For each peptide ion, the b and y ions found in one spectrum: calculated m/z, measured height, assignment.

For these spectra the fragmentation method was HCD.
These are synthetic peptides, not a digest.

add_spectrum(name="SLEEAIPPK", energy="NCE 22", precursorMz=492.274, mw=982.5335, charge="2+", peaks=[(341.218, 100, "y3"), (783.425, 66, "y7"), (201.123, 39, "b2"), (643.330, 20, "b6"), (530.246, 20, "b5"), (654.382, 19, "y6"), (330.166, 8, "b3"), (525.340, 8, "y5"), (392.216, 7, "y7^2+"), (454.302, 6, "y4"), (244.166, 5, "y2"), (459.209, 4, "b4"), (448.758, 4, "y8^2+"), (147.113, 2, "y1"), (740.383, 2, "b7"), (837.435, 1, "b8"), (896.509, 1, "y8")])

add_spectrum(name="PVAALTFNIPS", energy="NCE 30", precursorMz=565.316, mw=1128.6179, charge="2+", peaks=[(203.103, 100, "y2"), (814.446, 16, "b8"), (927.530, 11, "b9"), (452.287, 10, "b5"), (339.203, 8, "b4"), (553.334, 7, "b6"), (268.166, 5, "b3"), (106.050, 3, "y1"), (700.403, 3, "b7"), (316.187, 2, "y3"), (197.128, 2, "b2")])

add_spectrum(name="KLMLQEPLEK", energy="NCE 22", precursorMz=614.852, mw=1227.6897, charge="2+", peaks=[(987.518, 100, "y8"), (1100.602, 73, "y9"), (486.292, 70, "y4"), (743.393, 65, "y6"), (743.412, 65, "b6"), (856.477, 42, "y7"), (1082.591, 39, "b9"), (147.113, 30, "y1"), (242.186, 24, "b2"), (953.549, 21, "b8"), (373.227, 17, "b3"), (276.155, 17, "y2"), (550.805, 8, "y9^2+"), (389.239, 3, "y3"), (494.263, 3, "y8^2+"), (420.736, 3, "b7^2+"), (541.799, 2, "b9^2+"), (840.465, 2, "b7")])

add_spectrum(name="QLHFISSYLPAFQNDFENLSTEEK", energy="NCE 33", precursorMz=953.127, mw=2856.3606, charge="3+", peaks=[(1089.573, 100, "b9"), (593.278, 87, "y5"), (976.489, 74, "b8"), (820.405, 50, "y7"), (1325.586, 49, "y11"), (949.447, 44, "y8"), (379.209, 40, "b3"), (639.361, 39, "b5"), (1096.516, 38, "y9"), (506.246, 38, "y4"), (526.277, 36, "b4"), (884.905, 34, "y15^2+"), (1211.543, 32, "y10"), (706.362, 30, "y6"), (941.447, 26, "y16^2+"), (813.425, 24, "b7"), (147.113, 20, "y1"), (405.198, 19, "y3"), (726.393, 19, "b6"), (1257.663, 17, "b11"), (276.155, 17, "y2"), (1453.644, 16, "y12"), (1600.713, 10, "y13"), (593.816, 10, "b10^2+"), (488.748, 9, "b8^2+"), (1768.802, 9, "y15"), (545.290, 8, "b9^2+"), (629.335, 6, "b11^2+"), (242.150, 6, "b2"), (1166.553, 6, "y20^2+"), (1671.750, 5, "y14"), (1404.731, 5, "b12")])

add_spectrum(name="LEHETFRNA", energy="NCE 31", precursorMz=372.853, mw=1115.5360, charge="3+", peaks=[(737.358, 100, "y6"), (608.315, 67, "y5"), (507.267, 38, "y4"), (437.712, 25, "y7^2+"), (360.199, 19, "y3"), (380.193, 13, "b3"), (502.233, 4, "y8^2+"), (509.235, 3, "b4"), (243.134, 2, "b2")])

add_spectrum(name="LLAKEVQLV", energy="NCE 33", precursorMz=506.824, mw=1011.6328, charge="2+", peaks=[(782.477, 100, "b7"), (231.170, 85, "y2"), (227.175, 84, "b2"), (118.086, 64, "y1"), (654.419, 59, "b6"), (786.472, 46, "y7"), (555.350, 33, "b5"), (391.742, 16, "b7^2+"), (895.561, 14, "b8"), (426.307, 12, "b4"), (298.213, 11, "b3"), (715.435, 8, "y6"), (899.556, 8, "y8"), (359.229, 6, "y3"), (327.713, 4, "b6^2+"), (458.297, 3, "y4"), (448.284, 1, "b8^2+"), (587.340, 1, "y5"), (358.221, 1, "y6^2+"), (278.179, 1, "b5^2+")])

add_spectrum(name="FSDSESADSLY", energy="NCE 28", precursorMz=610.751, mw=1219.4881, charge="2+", peaks=[(182.081, 100, "y1"), (926.337, 18, "b9"), (295.165, 14, "y2"), (497.224, 14, "y4"), (839.305, 13, "b8"), (350.135, 10, "b3"), (566.209, 7, "b5"), (724.278, 7, "b7"), (1039.422, 4, "b10"), (235.108, 3, "b2")])

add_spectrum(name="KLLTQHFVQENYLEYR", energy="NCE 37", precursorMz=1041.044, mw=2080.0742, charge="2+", peaks=[(1360.653, 100, "y10"), (1213.585, 87, "y9"), (338.182, 72, "y2"), (1497.712, 65, "y11"), (1114.516, 49, "y8"), (857.415, 34, "y6"), (175.119, 31, "y1"), (986.458, 28, "y7"), (1625.771, 17, "y12"), (743.372, 15, "y5"), (1726.818, 14, "y13"), (749.360, 12, "y11^2+"), (355.270, 11, "b3"), (467.225, 11, "y3"), (721.436, 11, "b6"), (580.309, 11, "y4"), (868.504, 9, "b7"), (242.186, 9, "b2"), (584.377, 9, "b5"), (967.572, 8, "b8"), (456.318, 6, "b4"), (1839.902, 5, "y14"), (669.862, 5, "b11^2+"), (607.296, 3, "y9^2+")])

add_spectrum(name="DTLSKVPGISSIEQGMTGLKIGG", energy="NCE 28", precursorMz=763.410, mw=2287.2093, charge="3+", peaks=[(644.361, 100, "b6"), (833.455, 74, "y9"), (645.393, 68, "y7"), (374.240, 67, "y4"), (544.345, 43, "y6"), (756.899, 41, "b15^2+"), (911.520, 41, "b9"), (246.145, 33, "y3"), (1090.556, 28, "y11"), (1085.584, 22, "b11"), (776.433, 22, "y8"), (961.514, 21, "y10"), (456.263, 19, "b9^2+"), (417.198, 19, "b4"), (822.935, 19, "y17^2+"), (133.061, 17, "y2"), (901.454, 17, "b18^2+"), (998.552, 17, "b10"), (957.996, 16, "b19^2+"), (1078.585, 14, "b21^2+"), (217.082, 14, "b2"), (798.436, 13, "b8"), (1198.668, 12, "b12"), (545.293, 11, "b5"), (330.166, 11, "b3"), (487.324, 11, "y5"), (822.419, 10, "b16^2+"), (728.388, 9, "b14^2+"), (543.295, 8, "b11^2+"), (872.943, 8, "b17^2+"), (1327.710, 7, "b13"), (545.782, 6, "y11^2+"), (599.838, 6, "b12^2+"), (741.414, 6, "b7"), (481.260, 5, "y10^2+"), (499.779, 3, "b10^2+")])

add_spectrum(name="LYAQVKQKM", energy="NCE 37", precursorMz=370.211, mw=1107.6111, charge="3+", peaks=[(136.075, 100, "immonium Y"), (278.153, 9, "y2"), (534.307, 8, "y4"), (150.058, 7, "y1"), (633.375, 4, "y5"), (406.212, 4, "y3"), (832.471, 2, "y7"), (761.434, 1, "y6"), (277.155, 1, "b2"), (416.739, 1, "y7^2+")])

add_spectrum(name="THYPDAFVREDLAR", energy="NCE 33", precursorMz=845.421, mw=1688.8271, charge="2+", peaks=[(239.114, 100, "b2"), (175.119, 97, "y1"), (402.177, 77, "b3"), (359.240, 57, "y3"), (538.796, 54, "y9^2+"), (726.367, 42, "y12^2+"), (1331.601, 37, "b11"), (644.836, 29, "y11^2+"), (246.156, 25, "y2"), (1288.664, 24, "y11"), (1076.585, 16, "y9"), (1515.723, 16, "b13")])

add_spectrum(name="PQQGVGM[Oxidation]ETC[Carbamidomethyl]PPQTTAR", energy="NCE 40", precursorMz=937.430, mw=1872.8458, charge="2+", peaks=[(770.416, 100, "y7"), (226.119, 94, "b2"), (930.446, 33, "y8"), (1031.494, 31, "y9"), (354.177, 28, "b3"), (411.199, 22, "b4"), (673.363, 21, "y6"), (175.119, 20, "y1"), (1160.536, 19, "y10"), (448.251, 15, "y4"), (347.204, 13, "y3"), (246.156, 10, "y2"), (1364.593, 7, "y12"), (576.310, 5, "y5"), (510.267, 5, "b5")])

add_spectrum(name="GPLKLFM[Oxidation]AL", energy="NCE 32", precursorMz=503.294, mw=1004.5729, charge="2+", peaks=[(132.102, 100, "y1"), (203.139, 86, "y2"), (155.081, 75, "b2"), (656.413, 59, "b6"), (803.448, 47, "b7"), (874.486, 39, "b8"), (402.228, 36, "b7^2+"), (738.422, 36, "y6"), (396.261, 27, "b4"), (268.166, 27, "b3"), (851.506, 26, "y7"), (509.345, 22, "b5"), (350.174, 15, "y3")])